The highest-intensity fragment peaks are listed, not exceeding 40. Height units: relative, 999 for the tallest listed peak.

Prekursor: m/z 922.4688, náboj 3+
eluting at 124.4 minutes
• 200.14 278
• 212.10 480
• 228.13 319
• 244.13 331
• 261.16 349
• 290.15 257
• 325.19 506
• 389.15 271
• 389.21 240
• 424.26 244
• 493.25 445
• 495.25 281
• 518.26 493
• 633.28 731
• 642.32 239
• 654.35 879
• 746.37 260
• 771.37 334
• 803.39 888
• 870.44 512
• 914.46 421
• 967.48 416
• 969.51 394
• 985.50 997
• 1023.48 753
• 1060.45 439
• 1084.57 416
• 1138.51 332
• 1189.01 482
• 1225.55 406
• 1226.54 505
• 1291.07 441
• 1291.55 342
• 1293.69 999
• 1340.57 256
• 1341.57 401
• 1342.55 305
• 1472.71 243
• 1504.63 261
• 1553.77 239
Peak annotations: 200.14 int(AK); 212.10 int(PN); 228.13 int(VQ); 244.13 y2-NH3; 261.16 y2; 325.19 int(PNL); 389.15 int(QME); 424.26 int(PNLV); 495.25 y4; 642.32 y5; 654.35 b7; 771.37 y6; 870.44 y7; 914.46 b9; 969.51 y8; 985.50 b10; 1084.57 b11; 1293.69 y11; 1472.71 b14; 1553.77 y13
Sequences that fit:
1. TPALGDVPYAVQMEPNLVVEFYAKN (very high, 99%)
PTMs: none; Formula: C127H193N29O38S; Theoretical neutral mass: 2764.3782 Da; Error: +2.3 ppm; Explained intensity: 50%; Bond coverage: 12 of 24; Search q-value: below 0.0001; Observed mass: 2764.385 Da

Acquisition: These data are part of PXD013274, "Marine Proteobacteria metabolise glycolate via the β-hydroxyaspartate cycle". Sample: Paracoccus denitrificans PD1222. The sample: strain: PD1222; material: cells; time: mid-exponential phase; extract: SDS lysate, tryptic peptides (SP3). The digest was prepared with trypsin. Instrument of acquisition: Q Exactive.